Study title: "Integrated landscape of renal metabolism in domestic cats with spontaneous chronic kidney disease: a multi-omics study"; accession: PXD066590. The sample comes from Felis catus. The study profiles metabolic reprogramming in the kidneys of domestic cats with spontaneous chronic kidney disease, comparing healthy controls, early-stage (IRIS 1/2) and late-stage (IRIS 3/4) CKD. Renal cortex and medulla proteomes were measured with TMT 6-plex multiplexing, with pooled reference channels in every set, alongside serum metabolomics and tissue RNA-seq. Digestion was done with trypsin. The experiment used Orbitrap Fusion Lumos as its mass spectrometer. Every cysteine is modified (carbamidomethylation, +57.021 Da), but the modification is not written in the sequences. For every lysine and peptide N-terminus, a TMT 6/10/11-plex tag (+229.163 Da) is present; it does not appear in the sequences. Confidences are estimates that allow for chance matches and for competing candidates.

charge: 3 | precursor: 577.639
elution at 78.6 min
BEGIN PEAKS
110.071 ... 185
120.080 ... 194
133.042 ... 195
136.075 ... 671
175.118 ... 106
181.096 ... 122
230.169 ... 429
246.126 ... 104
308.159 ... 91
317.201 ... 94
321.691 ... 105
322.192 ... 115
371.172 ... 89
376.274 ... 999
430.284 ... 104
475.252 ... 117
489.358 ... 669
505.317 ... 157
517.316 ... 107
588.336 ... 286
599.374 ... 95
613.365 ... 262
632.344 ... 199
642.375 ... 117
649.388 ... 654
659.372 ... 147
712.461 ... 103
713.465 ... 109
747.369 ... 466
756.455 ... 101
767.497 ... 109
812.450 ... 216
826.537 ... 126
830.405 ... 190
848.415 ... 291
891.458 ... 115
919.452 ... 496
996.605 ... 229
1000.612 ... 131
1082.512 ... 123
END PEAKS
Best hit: SISN(deam)DTAYCIK - 0.99
Theoretical neutral mass: 1729.8962 Da; Explained intensity: 65%; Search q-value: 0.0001; Precursor neutral mass: 1729.895 Da
Fragment matches: 376.274 y(1); 136.075 imm. Y; 489.358 y(2); 649.388 y(3); 919.452 b(7); 747.369 b(5); 230.169 whole tag; 848.415 b(6); 812.450 y(4); 632.344 b(4); 133.042 imm. C(cam); 830.405 b(6)-H2O; 1082.512 b(8); 891.458 a(7); 517.316 b(3); 430.284 b(2); 317.201 b(1)